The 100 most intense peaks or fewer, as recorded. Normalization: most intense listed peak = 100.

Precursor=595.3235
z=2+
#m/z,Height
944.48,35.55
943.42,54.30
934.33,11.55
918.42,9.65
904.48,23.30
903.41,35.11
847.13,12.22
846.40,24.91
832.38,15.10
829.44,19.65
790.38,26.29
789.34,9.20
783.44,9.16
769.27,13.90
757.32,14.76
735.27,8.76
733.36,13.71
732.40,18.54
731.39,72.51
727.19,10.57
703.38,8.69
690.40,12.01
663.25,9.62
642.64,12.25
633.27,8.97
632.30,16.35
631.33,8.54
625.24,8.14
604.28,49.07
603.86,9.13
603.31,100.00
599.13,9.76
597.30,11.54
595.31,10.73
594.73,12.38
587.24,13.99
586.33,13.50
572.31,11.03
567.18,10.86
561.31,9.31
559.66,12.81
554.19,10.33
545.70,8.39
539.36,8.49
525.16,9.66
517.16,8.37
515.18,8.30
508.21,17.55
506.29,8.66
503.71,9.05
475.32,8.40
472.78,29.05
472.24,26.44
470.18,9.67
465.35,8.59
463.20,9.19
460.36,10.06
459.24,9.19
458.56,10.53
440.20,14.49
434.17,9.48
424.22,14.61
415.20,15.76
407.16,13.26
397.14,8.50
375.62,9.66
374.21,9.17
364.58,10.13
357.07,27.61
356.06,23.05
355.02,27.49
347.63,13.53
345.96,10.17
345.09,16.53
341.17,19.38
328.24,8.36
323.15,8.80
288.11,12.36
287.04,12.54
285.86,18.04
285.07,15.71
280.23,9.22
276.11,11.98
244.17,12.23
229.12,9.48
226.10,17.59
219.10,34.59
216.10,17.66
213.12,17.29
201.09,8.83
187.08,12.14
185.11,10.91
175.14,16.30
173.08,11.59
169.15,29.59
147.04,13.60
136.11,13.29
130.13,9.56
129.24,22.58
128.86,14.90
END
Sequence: VFPDKPVTMR [0.99]
PTMs: none
Formula: C54H88N14O14S
Monoisotopic mass: 1188.6325 Da
Precursor mass error: -0.1 ppm
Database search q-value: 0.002
Protein match: Large ribosomal subunit protein uL16 (rplP, Q110B4)
Taxon: Trichodesmium erythraeum
Fragment matches: 175.14 y1 | 219.10 a2 | 229.12 b2-H2O | 407.16 y3 | 459.24 b4 | 506.29 y4 | 587.24 b5 | 603.31 y5 | 731.39 y6 | 732.40 y6 iso1 | 783.44 b7 | 846.40 y7 | 943.42 y8 | 944.48 y8 iso1

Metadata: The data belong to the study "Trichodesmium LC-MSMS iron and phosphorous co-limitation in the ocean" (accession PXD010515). The analysed material came from Trichodesmium erythraeum IMS101. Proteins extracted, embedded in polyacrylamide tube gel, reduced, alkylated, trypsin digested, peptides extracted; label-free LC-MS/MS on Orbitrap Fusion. Recorded for this sample: strain: IMS101. The proteins were cleaved with trypsin. Run on Orbitrap Fusion. Fragments were measured at unit resolution, so match them within 0.5 m/z.